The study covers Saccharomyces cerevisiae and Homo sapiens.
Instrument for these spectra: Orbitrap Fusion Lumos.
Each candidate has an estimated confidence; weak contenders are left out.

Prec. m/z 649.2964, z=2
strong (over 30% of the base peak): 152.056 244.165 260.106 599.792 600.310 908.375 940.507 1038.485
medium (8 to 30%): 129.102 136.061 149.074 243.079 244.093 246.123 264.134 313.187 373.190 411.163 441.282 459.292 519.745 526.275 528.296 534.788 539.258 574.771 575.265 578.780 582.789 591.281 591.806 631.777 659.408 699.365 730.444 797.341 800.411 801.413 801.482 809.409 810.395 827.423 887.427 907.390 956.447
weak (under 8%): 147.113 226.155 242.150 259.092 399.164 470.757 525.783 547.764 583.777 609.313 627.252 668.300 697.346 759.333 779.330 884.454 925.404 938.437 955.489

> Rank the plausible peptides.
MQIQEEKS[Phospho]PK (confidence 99%)

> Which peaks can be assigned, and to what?
129.102,y1-H2O
147.113,y1
226.155,y2-H2O
242.150,internal QI
243.079,b2-NH3
244.165,y2
259.092,internal EE
260.106,b2
313.187,y3-H3PO4
373.190,b3
411.163,y3
441.282,y4-H3PO4
470.757,y8-H3PO4++
519.745,y8++
534.788,y9-H3PO4++
539.258,y4
574.771,y9-H2O++
575.265,y9-NH3++
583.777,y9++
600.310,precursor-H3PO4++
668.300,y5
699.365,y6-H3PO4
759.333,b6
779.330,y6-H2O
797.341,y6
827.423,y7-H3PO4
887.427,b7
907.390,y7-H2O
908.375,y7-NH3
925.404,y7
940.507,y8-H3PO4
956.447,b8-H3PO4
1038.485,y8

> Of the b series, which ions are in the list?
b2, b3, b6 and b7.

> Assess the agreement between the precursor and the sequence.
Calculation gives m/z 649.2965, hence an error of -0.2 ppm.

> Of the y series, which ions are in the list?
y1, y2, y3, y4, y5, y6, y7, y8 and y9.

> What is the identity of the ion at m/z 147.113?
m/z 147.113: y1, the last residue (K), charge 1+.